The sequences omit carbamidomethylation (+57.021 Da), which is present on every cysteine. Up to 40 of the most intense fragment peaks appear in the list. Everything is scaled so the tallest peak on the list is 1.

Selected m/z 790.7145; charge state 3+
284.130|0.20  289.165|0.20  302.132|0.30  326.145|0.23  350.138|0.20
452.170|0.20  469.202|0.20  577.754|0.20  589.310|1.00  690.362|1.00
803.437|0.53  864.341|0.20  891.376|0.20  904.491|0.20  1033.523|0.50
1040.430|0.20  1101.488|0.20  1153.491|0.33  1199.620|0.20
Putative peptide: YEGFGPNGSMIIAETLTSNVNR
Chance of being right: 0.90
Modifications: none; Molecular formula: C102H160N28O35S; Calculated monoisotopic mass: 2369.1322 Da; Share of listed intensity explained: 73%; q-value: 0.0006; Protein's organism: Escherichia coli; Order not fixed by the main ion series: Y1-G3, F4-M10, I12-A13, S18-V20, N21-R22
Assignments: y2+ 289.165; b3+ 350.138; y5+ 589.310; y6+ 690.362; y7+ 803.437; b9-H2O+ 891.376; y8+ 904.491; y9+ 1033.523; b10+ 1040.430; b11+ 1153.491; y11-H2O+ 1199.620

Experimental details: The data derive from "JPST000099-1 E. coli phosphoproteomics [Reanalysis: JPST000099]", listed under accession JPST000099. Species: Escherichia coli. Conditions of this sample: extract: phosphopeptide enrichment. The digesting enzyme was trypsin. Mass spectrometer used: TripleTOF 5600.